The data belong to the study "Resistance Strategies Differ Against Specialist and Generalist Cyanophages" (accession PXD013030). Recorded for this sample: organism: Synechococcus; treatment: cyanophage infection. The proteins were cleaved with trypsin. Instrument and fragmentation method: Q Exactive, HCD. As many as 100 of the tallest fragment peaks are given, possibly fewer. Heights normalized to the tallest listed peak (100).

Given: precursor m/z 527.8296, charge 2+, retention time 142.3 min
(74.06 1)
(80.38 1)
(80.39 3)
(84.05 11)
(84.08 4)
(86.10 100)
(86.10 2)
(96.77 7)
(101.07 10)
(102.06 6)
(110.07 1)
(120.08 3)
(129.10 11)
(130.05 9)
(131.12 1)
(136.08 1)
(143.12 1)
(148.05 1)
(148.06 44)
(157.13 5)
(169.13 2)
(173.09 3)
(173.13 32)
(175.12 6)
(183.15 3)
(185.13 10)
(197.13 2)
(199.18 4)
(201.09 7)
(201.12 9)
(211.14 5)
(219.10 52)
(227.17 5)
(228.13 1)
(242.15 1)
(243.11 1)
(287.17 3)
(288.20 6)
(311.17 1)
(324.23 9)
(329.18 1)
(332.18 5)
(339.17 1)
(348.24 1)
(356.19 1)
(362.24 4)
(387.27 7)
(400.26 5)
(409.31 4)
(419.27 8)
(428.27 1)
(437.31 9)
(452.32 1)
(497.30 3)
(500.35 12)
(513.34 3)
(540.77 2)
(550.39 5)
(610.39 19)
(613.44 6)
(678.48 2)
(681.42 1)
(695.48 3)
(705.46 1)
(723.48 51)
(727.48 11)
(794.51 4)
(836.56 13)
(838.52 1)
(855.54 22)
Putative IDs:
  TGKPLLIIAE	almost certain, 99%
Mods: none; Molecular formula: C49H87N11O14; Intensity explained: 66%; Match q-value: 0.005; Precursor neutral mass: 1053.645 Da; Termini: one end was not made by the enzyme
Interpreted peaks: 74.06 a1, 84.05 E-H2O immonium, 84.08 K-NH3 immonium, 86.10 L/I immonium, 102.06 E immonium, 130.05 y1-H2O, 148.06 y1, 157.13 int. IA-CO, 183.15 int. PL-CO, 185.13 int. IA, 199.18 int. LL-CO, 201.09 y2-H2O, 211.14 int. PL, 219.10 y2, 227.17 int. LL, 287.17 b3, 324.23 int. PLL, 332.18 y3, 362.24 b7++, 437.31 int. PLLI, 452.32 int. KPLL, 497.30 b5, 550.39 int. PLLII, 610.39 b6, 695.48 a7, 705.46 b7-H2O, 723.48 b7, 836.56 b8